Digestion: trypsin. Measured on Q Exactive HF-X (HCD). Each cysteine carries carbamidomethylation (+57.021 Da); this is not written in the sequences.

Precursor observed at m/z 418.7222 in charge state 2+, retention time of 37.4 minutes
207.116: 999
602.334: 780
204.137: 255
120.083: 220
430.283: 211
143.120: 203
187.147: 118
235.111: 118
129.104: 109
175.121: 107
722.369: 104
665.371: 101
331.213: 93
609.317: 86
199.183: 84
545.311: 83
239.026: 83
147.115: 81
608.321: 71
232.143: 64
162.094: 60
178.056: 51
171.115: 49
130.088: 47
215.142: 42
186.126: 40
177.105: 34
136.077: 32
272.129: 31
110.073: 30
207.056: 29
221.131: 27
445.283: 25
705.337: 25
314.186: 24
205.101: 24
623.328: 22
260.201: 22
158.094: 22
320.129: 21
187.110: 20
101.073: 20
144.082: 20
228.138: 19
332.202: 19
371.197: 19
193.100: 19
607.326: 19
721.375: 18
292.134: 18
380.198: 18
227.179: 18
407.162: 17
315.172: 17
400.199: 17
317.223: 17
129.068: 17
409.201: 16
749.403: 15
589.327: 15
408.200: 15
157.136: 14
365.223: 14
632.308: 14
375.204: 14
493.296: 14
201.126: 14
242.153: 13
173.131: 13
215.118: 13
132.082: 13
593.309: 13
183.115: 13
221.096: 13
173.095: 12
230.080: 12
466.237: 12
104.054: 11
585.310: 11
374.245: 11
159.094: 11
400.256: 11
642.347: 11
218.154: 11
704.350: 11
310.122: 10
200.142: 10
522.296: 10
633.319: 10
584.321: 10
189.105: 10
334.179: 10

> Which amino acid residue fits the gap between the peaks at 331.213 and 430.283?
The spacing of 99.070 matches valine (V), whose residue mass is 99.068.

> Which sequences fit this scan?
SFGDVVGR
Confidence: 99%
Alternatives: none close

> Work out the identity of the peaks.
120.08 [Imm-F], 158.09 [y1-NH3], 175.12 [y1], 177.11 [FG-CO internal], 205.10 [FG internal], 207.12 [a2], 215.12 [y2-NH3], 232.14 [y2], 235.11 [b2], 272.13 [GDV internal], 292.13 [b3], 314.19 [y3-NH3], 320.13 [FGD internal], 331.21 [y3], 371.20 [GDVV internal], 375.20 [y7²⁺], 407.16 [b4], 430.28 [y4], 545.31 [y5], 584.32 [y6-H2O], 585.31 [y6-NH3], 602.33 [y6], 749.40 [y7]

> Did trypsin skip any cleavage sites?
No missed cleavages.

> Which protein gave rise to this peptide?
NlpC/P60 family protein (RAK27_08895, A0AAW9JQM7, Carnobacterium maltaromaticum), residues 128 to 135.

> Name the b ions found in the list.
b2, b3 and b4.

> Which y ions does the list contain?
y1, y2, y3, y4, y5, y6 and y7.